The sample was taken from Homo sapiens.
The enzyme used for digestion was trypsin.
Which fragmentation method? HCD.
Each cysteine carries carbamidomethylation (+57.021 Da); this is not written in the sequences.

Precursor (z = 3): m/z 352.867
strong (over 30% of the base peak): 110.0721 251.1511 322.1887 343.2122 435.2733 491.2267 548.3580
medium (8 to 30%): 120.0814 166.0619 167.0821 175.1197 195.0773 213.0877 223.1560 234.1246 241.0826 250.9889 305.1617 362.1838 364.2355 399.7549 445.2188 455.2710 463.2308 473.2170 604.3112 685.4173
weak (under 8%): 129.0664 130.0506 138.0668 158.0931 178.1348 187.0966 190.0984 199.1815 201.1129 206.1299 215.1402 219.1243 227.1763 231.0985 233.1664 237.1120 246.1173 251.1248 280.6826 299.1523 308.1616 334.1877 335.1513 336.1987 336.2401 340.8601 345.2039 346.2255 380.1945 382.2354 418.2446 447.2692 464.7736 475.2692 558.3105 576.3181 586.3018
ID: EELHLIFR - 99%
Elemental formula: C49H77N13O13; Calculated mass: 1055.5764 Da; Protein's organism: Homo sapiens; Observed mass: 1055.579 Da
Matched peaks: 110.0721 imm(H); 120.0814 imm(F); 158.0931 y1-NH3; 175.1197 y1; 199.1815 int LI-CO; 223.1560 int LH-CO; 227.1763 int LI; 231.0985 a2; 241.0826 b2-H2O; 246.1173 b4-H2O²⁺; 251.1511 int LH; 305.1617 y2-NH3; 322.1887 y2; 343.2122 y5²⁺; 362.1838 int ELH-H2O; 364.2355 int LHL; 380.1945 int ELH; 399.7549 y6²⁺; 418.2446 y3-NH3; 435.2733 y3; 455.2710 y7-H2O²⁺; 491.2267 b4-H2O; 548.3580 y4; 604.3112 b5-H2O; 685.4173 y5